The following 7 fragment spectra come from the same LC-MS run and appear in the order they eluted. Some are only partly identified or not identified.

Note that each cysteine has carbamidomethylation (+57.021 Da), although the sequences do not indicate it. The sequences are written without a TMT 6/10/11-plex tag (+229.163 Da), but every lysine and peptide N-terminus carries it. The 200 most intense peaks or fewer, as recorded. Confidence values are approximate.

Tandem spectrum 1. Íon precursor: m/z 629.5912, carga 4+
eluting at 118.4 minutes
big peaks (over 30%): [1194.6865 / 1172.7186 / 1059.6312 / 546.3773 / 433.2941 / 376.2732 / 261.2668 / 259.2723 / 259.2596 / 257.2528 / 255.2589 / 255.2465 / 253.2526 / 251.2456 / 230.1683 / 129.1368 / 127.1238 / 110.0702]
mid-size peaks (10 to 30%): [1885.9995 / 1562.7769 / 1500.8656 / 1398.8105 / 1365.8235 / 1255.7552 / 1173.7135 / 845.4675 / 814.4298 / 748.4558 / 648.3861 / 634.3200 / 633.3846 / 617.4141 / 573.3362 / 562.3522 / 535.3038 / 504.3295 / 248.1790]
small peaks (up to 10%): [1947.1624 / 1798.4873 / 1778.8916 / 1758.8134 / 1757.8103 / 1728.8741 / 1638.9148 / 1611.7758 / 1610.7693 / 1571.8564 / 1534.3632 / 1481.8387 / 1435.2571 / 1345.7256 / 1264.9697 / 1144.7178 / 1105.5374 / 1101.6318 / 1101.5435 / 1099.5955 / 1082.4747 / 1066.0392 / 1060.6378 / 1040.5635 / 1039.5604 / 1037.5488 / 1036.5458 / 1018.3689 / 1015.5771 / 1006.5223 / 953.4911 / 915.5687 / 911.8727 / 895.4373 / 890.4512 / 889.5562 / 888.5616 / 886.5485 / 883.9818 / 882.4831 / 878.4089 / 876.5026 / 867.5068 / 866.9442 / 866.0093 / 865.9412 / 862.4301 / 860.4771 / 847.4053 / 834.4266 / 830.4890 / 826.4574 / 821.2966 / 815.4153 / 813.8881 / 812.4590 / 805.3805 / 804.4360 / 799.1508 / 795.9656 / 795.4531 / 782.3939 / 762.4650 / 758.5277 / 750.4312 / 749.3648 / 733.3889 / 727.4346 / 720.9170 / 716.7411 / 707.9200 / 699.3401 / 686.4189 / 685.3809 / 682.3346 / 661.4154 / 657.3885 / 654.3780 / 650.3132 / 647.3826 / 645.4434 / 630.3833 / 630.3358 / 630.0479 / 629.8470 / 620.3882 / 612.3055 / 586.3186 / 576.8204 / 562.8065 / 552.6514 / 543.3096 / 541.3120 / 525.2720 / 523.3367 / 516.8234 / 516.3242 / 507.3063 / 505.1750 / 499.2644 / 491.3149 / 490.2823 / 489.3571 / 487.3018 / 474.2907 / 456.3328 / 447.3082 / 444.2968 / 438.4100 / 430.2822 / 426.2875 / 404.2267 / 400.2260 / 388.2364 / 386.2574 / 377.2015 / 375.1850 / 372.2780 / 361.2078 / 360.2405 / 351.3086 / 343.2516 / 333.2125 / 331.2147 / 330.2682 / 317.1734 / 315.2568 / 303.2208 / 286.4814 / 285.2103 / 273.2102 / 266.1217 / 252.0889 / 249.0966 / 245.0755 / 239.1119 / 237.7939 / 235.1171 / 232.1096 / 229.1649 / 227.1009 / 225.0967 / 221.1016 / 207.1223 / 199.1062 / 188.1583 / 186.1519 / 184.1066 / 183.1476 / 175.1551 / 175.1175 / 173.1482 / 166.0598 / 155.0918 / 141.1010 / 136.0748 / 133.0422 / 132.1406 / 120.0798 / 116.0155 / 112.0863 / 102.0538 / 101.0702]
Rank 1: MLCVEHSGVRPDM[+15.9949]LVLGK
Confidence in the match: moderate, 80%
Lower-ranked matches: MLCVEH[+15.9949]SGVRPDMLVLGK [very weak, 15%]
Neutral mass: 2514.336 Da
Interpreted peaks, assuming the first:
m/z 376.2732: y1
m/z 433.2941: y2
m/z 546.3773: y3
m/z 645.4434: y4
m/z 758.5277: y5
m/z 361.2078: b1
m/z 474.2907: b2
m/z 634.3200: b3
m/z 733.3889: b4
m/z 862.4301: b5
m/z 1757.8103: b13
m/z 1365.8235: y11-CH4SO
m/z 333.2125: a1
m/z 102.0538: immonium E
m/z 110.0702: immonium H
m/z 112.0863: immonium R-NH3
m/z 133.0422: immonium C(cam)
m/z 230.1683: intact tag
m/z 127.1238: reporter ion
m/z 129.1368: reporter ion
m/z 1758.8134: b13 iso1

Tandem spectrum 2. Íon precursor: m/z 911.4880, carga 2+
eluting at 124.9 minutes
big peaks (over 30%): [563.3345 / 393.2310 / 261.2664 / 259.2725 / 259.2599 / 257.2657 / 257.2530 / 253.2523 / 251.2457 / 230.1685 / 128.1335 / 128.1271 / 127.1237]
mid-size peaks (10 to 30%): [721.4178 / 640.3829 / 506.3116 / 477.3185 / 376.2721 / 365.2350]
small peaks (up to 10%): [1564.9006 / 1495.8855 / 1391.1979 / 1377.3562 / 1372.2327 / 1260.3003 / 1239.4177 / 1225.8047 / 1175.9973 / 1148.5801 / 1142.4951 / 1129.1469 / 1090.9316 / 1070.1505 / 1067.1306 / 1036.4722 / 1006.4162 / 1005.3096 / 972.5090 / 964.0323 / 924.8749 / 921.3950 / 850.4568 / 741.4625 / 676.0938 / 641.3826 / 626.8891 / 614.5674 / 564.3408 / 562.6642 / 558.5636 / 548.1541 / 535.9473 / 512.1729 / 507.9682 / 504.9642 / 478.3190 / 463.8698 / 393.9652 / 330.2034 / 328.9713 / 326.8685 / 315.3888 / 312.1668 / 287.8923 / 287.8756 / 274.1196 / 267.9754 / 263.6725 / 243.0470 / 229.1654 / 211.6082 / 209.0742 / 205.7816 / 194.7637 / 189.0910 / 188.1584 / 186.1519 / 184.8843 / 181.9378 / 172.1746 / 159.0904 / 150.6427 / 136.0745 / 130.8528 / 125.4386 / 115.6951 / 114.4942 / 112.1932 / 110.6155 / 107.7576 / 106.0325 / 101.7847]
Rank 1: YLGWTSGTSYTK
Confidence in the match: very strong, 99%
PTMs: only the fixed ones; Error: -5.5 ppm; Intensity explained: 33%; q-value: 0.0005; Neutral mass: 1820.961 Da
Interpreted peaks:
m/z 376.2721: y1
m/z 477.3185: y2
m/z 640.3829: y3
m/z 972.5090: y7
m/z 393.2310: b1
m/z 506.3116: b2
m/z 563.3345: b3
m/z 850.4568: b5
m/z 365.2350: a1
m/z 136.0745: immonium Y
m/z 159.0904: immonium W
m/z 230.1685: intact tag
m/z 127.1237: reporter ion
m/z 128.1271: reporter ion
m/z 128.1335: reporter ion
m/z 478.3190: y2 iso1
m/z 564.3408: b3 iso1
m/z 641.3826: y3 iso1

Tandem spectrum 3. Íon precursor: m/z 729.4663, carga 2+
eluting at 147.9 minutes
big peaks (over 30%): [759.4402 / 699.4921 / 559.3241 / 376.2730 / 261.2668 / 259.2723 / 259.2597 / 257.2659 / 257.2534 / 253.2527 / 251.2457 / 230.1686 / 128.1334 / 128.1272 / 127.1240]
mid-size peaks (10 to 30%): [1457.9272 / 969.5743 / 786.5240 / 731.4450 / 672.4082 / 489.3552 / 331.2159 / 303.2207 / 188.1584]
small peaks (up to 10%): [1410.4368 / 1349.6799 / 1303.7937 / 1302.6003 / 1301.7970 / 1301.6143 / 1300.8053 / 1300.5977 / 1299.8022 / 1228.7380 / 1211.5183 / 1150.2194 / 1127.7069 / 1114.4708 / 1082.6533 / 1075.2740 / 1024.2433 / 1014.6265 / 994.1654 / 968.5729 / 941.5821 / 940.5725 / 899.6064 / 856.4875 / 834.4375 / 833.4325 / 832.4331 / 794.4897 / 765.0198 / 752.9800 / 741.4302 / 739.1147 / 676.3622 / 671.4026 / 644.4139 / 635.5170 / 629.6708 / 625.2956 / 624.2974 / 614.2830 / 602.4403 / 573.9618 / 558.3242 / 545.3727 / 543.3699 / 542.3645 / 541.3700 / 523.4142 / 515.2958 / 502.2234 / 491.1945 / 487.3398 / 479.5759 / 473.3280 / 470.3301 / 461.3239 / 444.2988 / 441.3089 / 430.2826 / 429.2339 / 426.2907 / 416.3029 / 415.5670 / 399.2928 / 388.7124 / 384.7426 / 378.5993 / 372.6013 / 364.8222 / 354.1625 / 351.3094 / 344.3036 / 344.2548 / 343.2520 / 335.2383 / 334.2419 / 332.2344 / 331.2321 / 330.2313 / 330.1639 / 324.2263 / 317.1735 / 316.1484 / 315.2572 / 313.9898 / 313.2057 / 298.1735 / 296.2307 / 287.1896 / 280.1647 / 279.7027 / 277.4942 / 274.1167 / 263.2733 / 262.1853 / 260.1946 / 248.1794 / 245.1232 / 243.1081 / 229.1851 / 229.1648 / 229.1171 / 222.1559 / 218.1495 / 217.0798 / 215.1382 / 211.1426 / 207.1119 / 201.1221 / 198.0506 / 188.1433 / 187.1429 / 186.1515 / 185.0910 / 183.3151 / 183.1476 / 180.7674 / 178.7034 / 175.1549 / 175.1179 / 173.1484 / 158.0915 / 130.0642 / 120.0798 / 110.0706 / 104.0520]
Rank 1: TLDLSPLIK
Confidence in the match: very strong, 99%
PTMs: only the fixed ones; Error: -6.2 ppm; Intensity explained: 44%; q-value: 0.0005; Neutral mass: 1456.918 Da
Interpreted peaks:
m/z 376.2730: y1
m/z 489.3552: y2
m/z 602.4403: y3
m/z 699.4921: y4
m/z 786.5240: y5
m/z 899.6064: y6
m/z 1014.6265: y7
m/z 1127.7069: y8
m/z 331.2159: b1
m/z 444.2988: b2
m/z 559.3241: b3
m/z 672.4082: b4
m/z 759.4402: b5
m/z 856.4875: b6
m/z 969.5743: b7
m/z 1082.6533: b8
m/z 426.2907: b2-H2O
m/z 741.4302: b5-H2O
m/z 303.2207: a1
m/z 416.3029: a2
m/z 644.4139: a4
m/z 731.4450: a5
m/z 941.5821: a7
m/z 1457.9272: p
m/z 280.1647: int. LSP-H2O
m/z 298.1735: int. LSP
m/z 316.1484: int. DLS
m/z 324.2263: int. PLI
m/z 429.2339: int. LDLS
m/z 230.1686: intact tag
m/z 127.1240: reporter ion
m/z 128.1272: reporter ion
m/z 128.1334: reporter ion

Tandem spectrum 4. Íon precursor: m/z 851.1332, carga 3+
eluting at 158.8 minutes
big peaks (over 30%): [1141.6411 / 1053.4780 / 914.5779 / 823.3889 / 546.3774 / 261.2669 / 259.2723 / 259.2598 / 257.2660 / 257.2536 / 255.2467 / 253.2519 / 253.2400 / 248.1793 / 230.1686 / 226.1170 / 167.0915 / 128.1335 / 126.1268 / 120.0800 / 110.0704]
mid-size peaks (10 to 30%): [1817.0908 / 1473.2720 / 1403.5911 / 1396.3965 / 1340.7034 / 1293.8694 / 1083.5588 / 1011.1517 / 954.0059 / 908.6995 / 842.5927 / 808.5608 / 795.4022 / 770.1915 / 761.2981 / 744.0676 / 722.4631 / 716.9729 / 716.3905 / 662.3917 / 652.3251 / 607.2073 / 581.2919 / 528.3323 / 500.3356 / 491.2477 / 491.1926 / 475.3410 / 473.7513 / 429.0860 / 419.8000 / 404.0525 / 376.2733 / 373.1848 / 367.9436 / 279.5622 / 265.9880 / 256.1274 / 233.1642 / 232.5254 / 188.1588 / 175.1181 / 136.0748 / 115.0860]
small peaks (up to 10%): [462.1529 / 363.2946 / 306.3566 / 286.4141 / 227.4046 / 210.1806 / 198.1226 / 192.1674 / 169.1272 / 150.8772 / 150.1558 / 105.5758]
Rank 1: MGYAGNTEPQFIVPSAIAVK
Confidence in the match: strong, 90%
PTMs: only the fixed ones; Error: -5.6 ppm; Intensity explained: 25%; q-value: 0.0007; Neutral mass: 2550.378 Da
Interpreted peaks:
m/z 376.2733: y1
m/z 475.3410: y2
m/z 546.3774: y3
m/z 914.5779: y7
m/z 581.2919: b3
m/z 652.3251: b4
m/z 823.3889: b6
m/z 1053.4780: b8
m/z 120.0800: immonium F
m/z 136.0748: immonium Y
m/z 230.1686: intact tag
m/z 126.1268: reporter ion
m/z 128.1335: reporter ion

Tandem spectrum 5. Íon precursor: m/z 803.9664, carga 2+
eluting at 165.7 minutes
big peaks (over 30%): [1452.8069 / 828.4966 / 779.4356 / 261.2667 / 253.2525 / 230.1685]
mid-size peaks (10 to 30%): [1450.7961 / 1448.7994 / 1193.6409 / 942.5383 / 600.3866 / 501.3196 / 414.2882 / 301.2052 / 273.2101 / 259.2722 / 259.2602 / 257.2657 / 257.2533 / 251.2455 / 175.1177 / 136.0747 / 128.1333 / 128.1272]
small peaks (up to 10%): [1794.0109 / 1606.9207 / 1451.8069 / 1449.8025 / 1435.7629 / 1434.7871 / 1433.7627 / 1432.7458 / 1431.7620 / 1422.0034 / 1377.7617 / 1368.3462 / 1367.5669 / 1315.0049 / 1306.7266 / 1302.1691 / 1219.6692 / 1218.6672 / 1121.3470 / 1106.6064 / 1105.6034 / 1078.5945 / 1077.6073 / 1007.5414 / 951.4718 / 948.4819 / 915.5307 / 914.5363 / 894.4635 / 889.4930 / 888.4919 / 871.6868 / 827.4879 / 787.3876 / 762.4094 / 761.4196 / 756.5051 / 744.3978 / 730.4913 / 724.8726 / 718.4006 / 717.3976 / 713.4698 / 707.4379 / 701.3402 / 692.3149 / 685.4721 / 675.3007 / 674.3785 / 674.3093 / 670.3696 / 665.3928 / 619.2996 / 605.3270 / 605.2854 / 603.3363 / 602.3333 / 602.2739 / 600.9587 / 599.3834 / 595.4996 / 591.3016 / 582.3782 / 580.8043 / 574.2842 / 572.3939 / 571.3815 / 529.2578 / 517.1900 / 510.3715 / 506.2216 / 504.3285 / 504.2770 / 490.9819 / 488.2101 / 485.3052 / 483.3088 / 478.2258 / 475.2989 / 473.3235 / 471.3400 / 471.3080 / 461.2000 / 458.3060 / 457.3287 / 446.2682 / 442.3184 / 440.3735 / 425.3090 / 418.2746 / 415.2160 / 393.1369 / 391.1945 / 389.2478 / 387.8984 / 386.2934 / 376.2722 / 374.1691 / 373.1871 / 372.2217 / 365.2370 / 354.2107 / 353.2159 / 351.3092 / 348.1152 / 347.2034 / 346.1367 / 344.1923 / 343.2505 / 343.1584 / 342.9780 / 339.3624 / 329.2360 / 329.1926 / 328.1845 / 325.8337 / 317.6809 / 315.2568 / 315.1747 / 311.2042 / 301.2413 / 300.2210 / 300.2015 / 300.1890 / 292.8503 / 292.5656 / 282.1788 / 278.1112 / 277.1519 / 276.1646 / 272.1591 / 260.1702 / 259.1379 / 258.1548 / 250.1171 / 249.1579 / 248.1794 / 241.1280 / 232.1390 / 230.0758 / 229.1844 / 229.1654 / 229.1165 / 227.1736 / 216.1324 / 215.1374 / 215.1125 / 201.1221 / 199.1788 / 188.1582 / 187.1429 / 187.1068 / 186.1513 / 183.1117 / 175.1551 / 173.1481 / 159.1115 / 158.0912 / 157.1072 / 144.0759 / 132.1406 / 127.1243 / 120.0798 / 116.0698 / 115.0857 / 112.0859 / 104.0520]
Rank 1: ALSVLDNYLLTR
Confidence in the match: very strong, 99%
PTMs: only the fixed ones; Error: -6.9 ppm; Intensity explained: 50%; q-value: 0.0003; Neutral mass: 1605.918 Da
Interpreted peaks:
m/z 175.1177: y1
m/z 276.1646: y2
m/z 389.2478: y3
m/z 665.3928: y5
m/z 779.4356: y6
m/z 894.4635: y7
m/z 1007.5414: y8
m/z 504.2770: y8(2+)
m/z 1193.6409: y10
m/z 1306.7266: y11
m/z 301.2052: b1
m/z 414.2882: b2
m/z 501.3196: b3
m/z 600.3866: b4
m/z 713.4698: b5
m/z 828.4966: b6
m/z 942.5383: b7
m/z 1105.6034: b8
m/z 157.1072: y1-H2O
m/z 158.0912: y1-NH3
m/z 258.1548: y2-H2O
m/z 259.1379: y2-NH3
m/z 372.2217: y3-NH3
m/z 485.3052: y4-NH3
m/z 761.4196: y6-H2O
m/z 762.4094: y6-NH3
m/z 483.3088: b3-H2O
m/z 582.3782: b4-H2O
m/z 273.2101: a1
m/z 386.2934: a2
m/z 473.3235: a3
m/z 572.3939: a4
m/z 685.4721: a5
m/z 1077.6073: a8
m/z 1606.9207: p
m/z 282.1788: int. LSV-H2O
m/z 300.1890: int. LSV
m/z 328.1845: int. VLD
m/z 343.1584: int. LDN
m/z 391.1945: int. NYL
m/z 393.1369: int. DNY
m/z 415.2160: int. SVLD
m/z 506.2216: int. LDNY
m/z 112.0859: immonium R-NH3
m/z 136.0747: immonium Y
m/z 230.1685: intact tag
m/z 127.1243: reporter ion
m/z 128.1272: reporter ion
m/z 128.1333: reporter ion
m/z 1106.6064: b8 iso1

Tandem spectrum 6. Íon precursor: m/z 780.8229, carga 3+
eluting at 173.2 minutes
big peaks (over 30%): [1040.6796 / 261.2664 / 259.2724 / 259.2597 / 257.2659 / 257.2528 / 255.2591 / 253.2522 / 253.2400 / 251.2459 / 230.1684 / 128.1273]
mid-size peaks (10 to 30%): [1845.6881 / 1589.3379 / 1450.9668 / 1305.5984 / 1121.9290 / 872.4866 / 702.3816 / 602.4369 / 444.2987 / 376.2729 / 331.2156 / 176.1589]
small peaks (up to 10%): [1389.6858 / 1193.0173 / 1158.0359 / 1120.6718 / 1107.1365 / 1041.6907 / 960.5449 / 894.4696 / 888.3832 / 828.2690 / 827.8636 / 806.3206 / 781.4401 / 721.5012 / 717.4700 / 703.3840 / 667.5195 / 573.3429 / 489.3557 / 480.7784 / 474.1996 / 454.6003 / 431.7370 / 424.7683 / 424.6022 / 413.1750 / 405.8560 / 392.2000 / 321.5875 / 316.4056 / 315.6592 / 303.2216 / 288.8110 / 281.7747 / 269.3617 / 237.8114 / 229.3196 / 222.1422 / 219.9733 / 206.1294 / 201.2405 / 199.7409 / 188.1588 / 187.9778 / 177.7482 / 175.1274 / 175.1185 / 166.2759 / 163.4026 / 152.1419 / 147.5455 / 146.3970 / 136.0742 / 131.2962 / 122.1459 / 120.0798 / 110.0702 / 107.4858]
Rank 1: TIEELGAKPLLDLLK
Confidence in the match: strong, 90%
PTMs: only the fixed ones; Error: -7.7 ppm; Intensity explained: 24%; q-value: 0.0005; Neutral mass: 2339.447 Da
Interpreted peaks:
m/z 376.2729: y1
m/z 489.3557: y2
m/z 602.4369: y3
m/z 717.4700: y4
m/z 1040.6796: y7
m/z 331.2156: b1
m/z 444.2987: b2
m/z 573.3429: b3
m/z 702.3816: b4
m/z 872.4866: b6
m/z 1450.9668: y9-H2O
m/z 303.2216: a1
m/z 230.1684: intact tag
m/z 128.1273: reporter ion
m/z 703.3840: b4 iso1
m/z 1041.6907: y7 iso1

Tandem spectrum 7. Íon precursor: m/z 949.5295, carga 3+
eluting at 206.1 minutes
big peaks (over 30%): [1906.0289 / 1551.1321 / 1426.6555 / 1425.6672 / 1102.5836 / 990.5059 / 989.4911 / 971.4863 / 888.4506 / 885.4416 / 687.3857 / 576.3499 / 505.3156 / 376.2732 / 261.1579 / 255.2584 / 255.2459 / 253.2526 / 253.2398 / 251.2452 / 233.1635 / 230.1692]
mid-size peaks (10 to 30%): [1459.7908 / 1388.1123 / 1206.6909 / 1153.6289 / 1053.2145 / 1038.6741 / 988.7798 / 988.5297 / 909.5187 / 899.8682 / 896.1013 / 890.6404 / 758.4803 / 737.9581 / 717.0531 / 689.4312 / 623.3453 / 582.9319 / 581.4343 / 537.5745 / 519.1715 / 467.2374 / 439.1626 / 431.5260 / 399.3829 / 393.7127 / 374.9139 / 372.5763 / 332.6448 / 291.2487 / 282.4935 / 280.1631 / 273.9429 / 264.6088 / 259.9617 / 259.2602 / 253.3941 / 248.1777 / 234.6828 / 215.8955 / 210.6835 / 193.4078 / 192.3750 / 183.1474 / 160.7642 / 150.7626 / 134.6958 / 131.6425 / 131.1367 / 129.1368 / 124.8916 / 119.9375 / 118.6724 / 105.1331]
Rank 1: DTIQSNTIQLSPISMLSVIAEK
Confidence in the match: strong, 90%
PTMs: only the fixed ones; Error: -7.4 ppm; Intensity explained: 23%; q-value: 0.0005; Neutral mass: 2845.567 Da
Interpreted peaks:
m/z 376.2732: y1
m/z 505.3156: y2
m/z 576.3499: y3
m/z 689.4312: y4
m/z 1206.6909: y9
m/z 687.3857: b4
m/z 888.4506: b6
m/z 989.4911: b7
m/z 1102.5836: b8
m/z 280.1631: y3-NH3(2+)
m/z 971.4863: b7-H2O
m/z 230.1692: intact tag
m/z 129.1368: reporter ion
m/z 131.1367: reporter ion

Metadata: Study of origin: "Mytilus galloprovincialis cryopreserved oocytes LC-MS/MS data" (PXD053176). In terms of species, the sample is from Mytilus galloprovincialis. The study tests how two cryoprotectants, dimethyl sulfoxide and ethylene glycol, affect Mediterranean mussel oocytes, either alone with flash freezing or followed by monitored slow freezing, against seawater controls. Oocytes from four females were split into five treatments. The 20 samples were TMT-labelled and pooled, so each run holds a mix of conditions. Sample details: material: oocytes; multiplexed conditions: seawater control, DMSO 1.5 M, ethylene glycol 1.5 M, each cryoprotectant with flash freezing or monitored slow freezing; fraction: 7. The protein sample was treated with trypsin for digestion. Mass spectrometer: LTQ Orbitrap Elite.